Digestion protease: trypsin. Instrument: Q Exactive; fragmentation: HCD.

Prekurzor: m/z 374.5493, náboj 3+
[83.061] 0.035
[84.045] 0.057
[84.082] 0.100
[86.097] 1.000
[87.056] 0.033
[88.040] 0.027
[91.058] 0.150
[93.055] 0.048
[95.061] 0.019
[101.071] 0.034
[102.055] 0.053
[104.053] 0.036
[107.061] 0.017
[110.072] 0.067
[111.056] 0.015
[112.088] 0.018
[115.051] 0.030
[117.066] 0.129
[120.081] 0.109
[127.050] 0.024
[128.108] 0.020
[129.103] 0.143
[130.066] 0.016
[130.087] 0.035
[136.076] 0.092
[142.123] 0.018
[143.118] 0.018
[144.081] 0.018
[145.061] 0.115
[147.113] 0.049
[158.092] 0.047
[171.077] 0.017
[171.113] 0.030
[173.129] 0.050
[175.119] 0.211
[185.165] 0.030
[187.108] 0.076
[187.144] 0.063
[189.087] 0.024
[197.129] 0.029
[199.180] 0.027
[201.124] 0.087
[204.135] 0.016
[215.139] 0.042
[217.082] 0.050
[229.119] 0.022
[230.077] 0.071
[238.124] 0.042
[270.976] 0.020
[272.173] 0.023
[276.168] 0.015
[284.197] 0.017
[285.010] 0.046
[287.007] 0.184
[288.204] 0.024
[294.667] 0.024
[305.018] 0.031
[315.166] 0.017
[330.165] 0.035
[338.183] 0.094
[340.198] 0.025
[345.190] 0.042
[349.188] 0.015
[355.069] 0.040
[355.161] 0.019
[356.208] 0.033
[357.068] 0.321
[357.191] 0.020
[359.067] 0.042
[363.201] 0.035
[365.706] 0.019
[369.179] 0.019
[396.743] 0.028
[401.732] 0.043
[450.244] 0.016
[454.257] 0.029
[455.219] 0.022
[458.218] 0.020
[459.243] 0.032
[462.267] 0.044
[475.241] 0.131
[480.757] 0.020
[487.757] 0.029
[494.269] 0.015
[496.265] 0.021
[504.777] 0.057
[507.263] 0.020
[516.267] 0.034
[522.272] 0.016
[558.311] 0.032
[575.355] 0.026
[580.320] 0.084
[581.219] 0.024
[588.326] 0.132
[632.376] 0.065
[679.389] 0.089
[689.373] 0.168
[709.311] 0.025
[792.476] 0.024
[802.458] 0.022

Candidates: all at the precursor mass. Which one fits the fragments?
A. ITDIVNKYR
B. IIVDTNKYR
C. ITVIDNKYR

Selected: A, ITDIVNKYR. b and y ions matched in the spectrum: 11 for A, 4 for B and 6 for C.

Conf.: 0.99
Annotation: immonium K-NH3 at 84.082, immonium L/I at 86.097, immonium N at 87.056, immonium D at 88.040, immonium R-NH3 at 112.088, immonium Y at 136.076, y(1)-NH3 at 158.092, y(1) at 175.119, a(2) at 187.144, b(2)-H2O at 197.129, b(2) at 215.139, b(3) at 330.165, y(2) at 338.183, y(5)²⁺ at 340.198, y(6)²⁺ at 396.743, y(7)²⁺ at 454.257, y(8)-NH3²⁺ at 496.265, y(8)²⁺ at 504.777, y(4) at 580.320, y(5) at 679.389, y(6) at 792.476
Probably co-isolated: SGGDLTLHYR [z=3] - b(2) at 145.061, y(3) at 475.241, y(4) at 588.326, y(5) at 689.373, y(6) at 802.458